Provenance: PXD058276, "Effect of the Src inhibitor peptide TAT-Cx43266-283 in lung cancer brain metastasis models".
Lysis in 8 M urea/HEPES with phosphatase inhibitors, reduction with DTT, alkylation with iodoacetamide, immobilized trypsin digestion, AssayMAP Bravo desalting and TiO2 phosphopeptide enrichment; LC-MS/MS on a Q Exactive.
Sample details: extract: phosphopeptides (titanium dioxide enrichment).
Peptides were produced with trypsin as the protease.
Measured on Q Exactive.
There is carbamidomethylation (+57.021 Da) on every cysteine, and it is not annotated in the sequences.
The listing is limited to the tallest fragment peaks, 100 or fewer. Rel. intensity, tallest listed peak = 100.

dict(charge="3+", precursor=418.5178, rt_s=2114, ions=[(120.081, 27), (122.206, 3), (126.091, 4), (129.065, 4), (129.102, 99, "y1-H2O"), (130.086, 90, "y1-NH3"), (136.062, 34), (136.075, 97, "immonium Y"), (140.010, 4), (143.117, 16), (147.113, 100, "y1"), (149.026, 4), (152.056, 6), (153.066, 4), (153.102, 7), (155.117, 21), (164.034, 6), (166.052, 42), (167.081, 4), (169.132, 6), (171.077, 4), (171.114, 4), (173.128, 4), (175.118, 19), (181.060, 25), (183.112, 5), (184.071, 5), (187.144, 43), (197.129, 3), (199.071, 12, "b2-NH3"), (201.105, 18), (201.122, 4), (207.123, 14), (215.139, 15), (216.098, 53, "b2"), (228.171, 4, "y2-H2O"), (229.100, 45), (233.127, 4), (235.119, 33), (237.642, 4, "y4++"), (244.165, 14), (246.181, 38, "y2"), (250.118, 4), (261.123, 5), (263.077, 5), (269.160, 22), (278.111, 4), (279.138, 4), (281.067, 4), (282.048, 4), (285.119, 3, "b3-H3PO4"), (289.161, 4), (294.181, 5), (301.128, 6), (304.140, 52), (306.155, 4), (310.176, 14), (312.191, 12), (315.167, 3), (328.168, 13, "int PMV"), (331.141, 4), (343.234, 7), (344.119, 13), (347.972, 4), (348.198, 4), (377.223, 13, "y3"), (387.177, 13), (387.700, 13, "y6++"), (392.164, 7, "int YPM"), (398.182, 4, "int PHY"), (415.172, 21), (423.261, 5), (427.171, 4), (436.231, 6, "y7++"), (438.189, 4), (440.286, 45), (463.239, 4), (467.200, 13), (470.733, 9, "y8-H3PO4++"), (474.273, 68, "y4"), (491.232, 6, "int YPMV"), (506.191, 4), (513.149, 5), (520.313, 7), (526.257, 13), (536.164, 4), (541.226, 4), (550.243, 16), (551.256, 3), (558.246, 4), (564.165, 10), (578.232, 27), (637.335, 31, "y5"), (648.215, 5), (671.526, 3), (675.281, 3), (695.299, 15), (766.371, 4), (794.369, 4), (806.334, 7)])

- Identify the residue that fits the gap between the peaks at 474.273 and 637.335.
  The match is tyrosine (Y): gap 163.062, residue mass 163.063.

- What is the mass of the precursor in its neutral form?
  The value is 1252.532 Da, the product of (m/z − 1.00728) and 3.

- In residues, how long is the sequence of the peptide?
  The peptide is 10 residues long.

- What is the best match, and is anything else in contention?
  SQS(ph)PHYPMVK
Confidence in the match: 0.99

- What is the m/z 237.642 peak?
  The ion observed at m/z 237.642 is y4++. It represents the last 4 residues (PMVK), charge 2+.

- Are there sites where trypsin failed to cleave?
  No, none.